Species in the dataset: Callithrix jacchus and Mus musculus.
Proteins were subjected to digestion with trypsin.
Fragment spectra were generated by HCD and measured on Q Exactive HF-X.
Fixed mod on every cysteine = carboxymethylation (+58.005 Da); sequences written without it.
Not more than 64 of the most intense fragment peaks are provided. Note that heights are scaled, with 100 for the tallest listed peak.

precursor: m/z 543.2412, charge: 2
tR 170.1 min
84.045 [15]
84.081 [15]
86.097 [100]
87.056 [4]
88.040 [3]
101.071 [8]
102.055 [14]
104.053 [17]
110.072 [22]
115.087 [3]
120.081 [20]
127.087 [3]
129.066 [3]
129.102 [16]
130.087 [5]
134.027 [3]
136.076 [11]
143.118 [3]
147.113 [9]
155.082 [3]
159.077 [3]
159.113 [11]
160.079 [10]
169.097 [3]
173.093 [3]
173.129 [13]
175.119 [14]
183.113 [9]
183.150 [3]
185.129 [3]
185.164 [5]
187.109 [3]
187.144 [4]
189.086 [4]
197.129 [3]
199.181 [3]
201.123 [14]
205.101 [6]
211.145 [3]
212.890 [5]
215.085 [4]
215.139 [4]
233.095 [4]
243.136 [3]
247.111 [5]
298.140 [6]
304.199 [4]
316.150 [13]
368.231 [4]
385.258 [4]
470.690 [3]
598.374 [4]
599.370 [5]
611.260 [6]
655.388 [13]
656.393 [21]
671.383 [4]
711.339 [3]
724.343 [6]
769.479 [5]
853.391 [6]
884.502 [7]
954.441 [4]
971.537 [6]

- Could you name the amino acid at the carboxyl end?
  Arginine [R].

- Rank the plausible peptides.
  MTELCFQR
Reliability: secure

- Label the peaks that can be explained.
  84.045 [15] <imm(E-H2O)>
84.081 [15] <unassigned>
86.097 [100] <imm(L/I)>
87.056 [4] <unassigned>
88.040 [3] <unassigned>
101.071 [8] <imm(Q)>
102.055 [14] <imm(E)>
104.053 [17] <imm(M)>
110.072 [22] <unassigned>
115.087 [3] <unassigned>
120.081 [20] <imm(F)>
127.087 [3] <unassigned>
129.066 [3] <unassigned>
129.102 [16] <unassigned>
130.087 [5] <unassigned>
134.027 [3] <unassigned>
136.076 [11] <unassigned>
143.118 [3] <unassigned>
147.113 [9] <unassigned>
155.082 [3] <unassigned>
159.077 [3] <unassigned>
159.113 [11] <unassigned>
160.079 [10] <unassigned>
169.097 [3] <unassigned>
173.093 [3] <unassigned>
173.129 [13] <unassigned>
175.119 [14] <y1>
183.113 [9] <unassigned>
183.150 [3] <unassigned>
185.129 [3] <unassigned>
185.164 [5] <unassigned>
187.109 [3] <unassigned>
187.144 [4] <unassigned>
189.086 [4] <unassigned>
197.129 [3] <unassigned>
199.181 [3] <unassigned>
201.123 [14] <unassigned>
205.101 [6] <a2>
211.145 [3] <unassigned>
212.890 [5] <unassigned>
215.085 [4] <b2-H2O>
215.139 [4] <unassigned>
233.095 [4] <b2>
243.136 [3] <unassigned>
247.111 [5] <unassigned>
298.140 [6] <unassigned>
304.199 [4] <unassigned>
316.150 [13] <unassigned>
368.231 [4] <unassigned>
385.258 [4] <unassigned>
470.690 [3] <unassigned>
598.374 [4] <unassigned>
599.370 [5] <unassigned>
611.260 [6] <y4>
655.388 [13] <unassigned>
656.393 [21] <unassigned>
671.383 [4] <unassigned>
711.339 [3] <unassigned>
724.343 [6] <y5>
769.479 [5] <unassigned>
853.391 [6] <y6>
884.502 [7] <unassigned>
954.441 [4] <y7>
971.537 [6] <unassigned>

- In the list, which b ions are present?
  b2.

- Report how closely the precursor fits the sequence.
  The deviation from the calculated m/z of 543.2414 is -0.3 ppm.

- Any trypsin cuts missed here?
  No.